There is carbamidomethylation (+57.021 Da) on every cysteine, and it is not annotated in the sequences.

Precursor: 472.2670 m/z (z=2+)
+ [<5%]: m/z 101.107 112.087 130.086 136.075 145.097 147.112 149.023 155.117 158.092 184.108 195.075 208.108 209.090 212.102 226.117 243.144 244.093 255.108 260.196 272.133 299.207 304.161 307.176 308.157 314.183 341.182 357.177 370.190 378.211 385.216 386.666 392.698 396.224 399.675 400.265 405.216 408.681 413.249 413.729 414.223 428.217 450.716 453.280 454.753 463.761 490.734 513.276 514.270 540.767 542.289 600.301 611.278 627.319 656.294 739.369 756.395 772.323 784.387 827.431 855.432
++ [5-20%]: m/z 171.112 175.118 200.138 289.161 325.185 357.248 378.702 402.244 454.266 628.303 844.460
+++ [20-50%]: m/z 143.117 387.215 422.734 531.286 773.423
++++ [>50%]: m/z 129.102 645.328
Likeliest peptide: VAKNELNR
Posterior probability: 0.90
Modifications: none
Molecular formula: C39H70N14O13
Precursor mass error: -5.5 ppm
Bonds covered: 7 of 7
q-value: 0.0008
Protein's organism: Homo sapiens
Marked peaks:
- y1, 175.12
- y2, 289.16
- y3, 402.24
- y4, 531.29
- y5, 645.33
- y6, 773.42
- y6^2+, 387.22
- y7, 844.46
- y7^2+, 422.73
- b2, 171.11
- b3, 299.21
- b4, 413.25
- b5, 542.29
- b7^2+, 385.22
- y1-NH3, 158.09
- y2-NH3, 272.13
- y4-H2O, 513.28
- y5-H2O, 627.32
- y5-NH3, 628.30
- y6-NH3, 756.40
- y6-H2O^2+, 378.21
- y6-NH3^2+, 378.70
- y7-NH3, 827.43
- y7-H2O^2+, 413.73
- y7-NH3^2+, 414.22
- b4-NH3, 396.22
- a2, 143.12
- internal AK, 200.14
- internal KN, 243.14
- internal NE, 244.09
- internal AKN, 314.18
- internal NEL, 357.18
- immonium K, 101.11
- immonium R-NH3, 112.09

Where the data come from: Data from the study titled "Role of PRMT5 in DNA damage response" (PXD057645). The sample is from Homo sapiens. The study examines PRMT5, a symmetric arginine dimethyltransferase, and its interacting nuclear and mitochondrial proteins in human cells, and evaluates arginine methylation of these partners. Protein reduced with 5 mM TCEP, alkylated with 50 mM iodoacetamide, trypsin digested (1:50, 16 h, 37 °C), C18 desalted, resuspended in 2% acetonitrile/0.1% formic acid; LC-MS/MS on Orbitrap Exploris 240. Cleaved with trypsin. Measured on Orbitrap Exploris 240 (HCD).